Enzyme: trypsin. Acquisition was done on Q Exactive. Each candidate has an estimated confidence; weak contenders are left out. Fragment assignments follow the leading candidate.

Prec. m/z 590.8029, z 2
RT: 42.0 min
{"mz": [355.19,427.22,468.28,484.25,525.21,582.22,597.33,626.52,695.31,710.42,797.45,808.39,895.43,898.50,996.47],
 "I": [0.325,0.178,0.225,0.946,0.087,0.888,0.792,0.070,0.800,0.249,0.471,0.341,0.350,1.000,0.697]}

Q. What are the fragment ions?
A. 525.21 = y5, 582.22 = y6, 695.31 = y7, 808.39 = y8, 895.43 = y9, 996.47 = y10, 427.22 = y5-H3PO4, 484.25 = y6-H3PO4, 597.33 = y7-H3PO4, 710.42 = y8-H3PO4, 797.45 = y9-H3PO4, 898.50 = y10-H3PO4, 355.19 = b4-H2O, 468.28 = b5-H2O

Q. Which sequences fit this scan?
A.
1. AITSLLGGGS(ph)PK [0.99]

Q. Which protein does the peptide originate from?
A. Nipped-B-like protein (NIPBL, Q6KC79), residues 2649 to 2660.

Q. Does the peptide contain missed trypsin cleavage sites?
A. No, none.